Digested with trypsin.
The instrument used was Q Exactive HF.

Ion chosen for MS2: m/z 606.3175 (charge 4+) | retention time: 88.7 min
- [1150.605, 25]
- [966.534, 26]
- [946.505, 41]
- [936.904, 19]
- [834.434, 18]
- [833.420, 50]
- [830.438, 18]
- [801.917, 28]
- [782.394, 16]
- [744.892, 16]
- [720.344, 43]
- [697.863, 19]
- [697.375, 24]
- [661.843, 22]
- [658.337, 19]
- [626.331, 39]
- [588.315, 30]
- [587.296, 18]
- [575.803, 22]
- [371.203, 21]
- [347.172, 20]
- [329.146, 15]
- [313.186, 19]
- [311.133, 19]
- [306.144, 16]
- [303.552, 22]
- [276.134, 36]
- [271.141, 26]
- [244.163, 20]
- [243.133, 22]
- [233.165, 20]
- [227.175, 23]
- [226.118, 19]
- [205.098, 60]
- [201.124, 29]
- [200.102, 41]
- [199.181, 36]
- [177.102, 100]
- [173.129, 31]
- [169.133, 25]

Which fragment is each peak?
ion	m/z
y3	371.203
y6	720.344
y7	833.420
y8	946.505
y10	1150.605
y10++	575.803
y11++	626.331
y12++	661.843
y13++	697.375
b2	205.098
b3	276.134
b4	347.172
b6	588.315
b8	830.438
y5-H2O	587.296
a2	177.102
int LL-CO	199.181
int AQ	200.102
int LL	227.175
int LE	243.133
int AAQ	271.141
int TGF	306.144
int EAQ-H2O	311.133
int AQL	313.186
int EAQ	329.146

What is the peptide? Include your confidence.
GFAAQLLEAQAATGFLLDPHSHK [firm]